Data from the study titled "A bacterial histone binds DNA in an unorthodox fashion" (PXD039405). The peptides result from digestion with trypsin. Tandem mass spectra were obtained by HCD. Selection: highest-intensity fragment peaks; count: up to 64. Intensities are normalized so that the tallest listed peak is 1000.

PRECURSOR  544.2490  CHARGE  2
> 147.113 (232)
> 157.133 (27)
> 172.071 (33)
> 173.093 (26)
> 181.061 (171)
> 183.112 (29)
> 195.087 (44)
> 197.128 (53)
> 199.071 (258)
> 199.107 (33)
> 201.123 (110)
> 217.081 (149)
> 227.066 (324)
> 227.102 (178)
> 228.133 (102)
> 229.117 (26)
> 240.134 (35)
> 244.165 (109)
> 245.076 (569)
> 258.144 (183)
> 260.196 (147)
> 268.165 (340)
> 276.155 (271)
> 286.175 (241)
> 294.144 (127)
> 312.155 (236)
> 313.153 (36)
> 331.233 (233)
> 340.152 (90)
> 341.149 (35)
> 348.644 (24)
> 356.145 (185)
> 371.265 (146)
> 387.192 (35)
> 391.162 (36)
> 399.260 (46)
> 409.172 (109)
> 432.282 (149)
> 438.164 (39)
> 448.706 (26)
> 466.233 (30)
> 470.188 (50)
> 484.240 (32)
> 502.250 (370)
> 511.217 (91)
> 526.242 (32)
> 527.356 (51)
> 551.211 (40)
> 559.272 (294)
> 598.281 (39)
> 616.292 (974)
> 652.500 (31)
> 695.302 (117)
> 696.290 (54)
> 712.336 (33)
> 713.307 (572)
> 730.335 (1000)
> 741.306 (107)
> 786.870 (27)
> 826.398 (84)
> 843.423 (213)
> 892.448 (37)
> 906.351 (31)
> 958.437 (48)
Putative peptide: EDINGGPEEK
Confidence: secure, 99%
Elemental formula: C44H70N12O20; Theoretical neutral mass: 1086.4829 Da; Backbone bonds with an ion: 8 of 9; Order not shown by the fragments: P7-E8
Fragment assignments:
| m/z | ion |
|---|---|
| 730.335 | y7 |
| 616.292 | y6 |
| 713.307 | y7-NH3 |
| 245.076 | b2 |
| 502.250 | y4 |
| 227.066 | b2-H2O |
| 559.272 | y5 |
| 276.155 | y2 |
| 147.113 | y1 |
| 843.423 | y8 |
| 356.145 | internal-PEE |
| 258.144 | y2-H2O |
| 227.102 | internal-PE |
| 217.081 | a2 |
| 201.123 | internal-DI-CO |
| 228.133 | internal-IN |
| 511.217 | b5-H2O |
| 340.152 | b3-H2O |
| 826.398 | y8-NH3 |
| 958.437 | y9 |
| 598.281 | y6-H2O |
| 199.107 | internal-PE-CO |
| 172.071 | internal-NG |
| 484.240 | y4-H2O |
| 229.117 | internal-DI |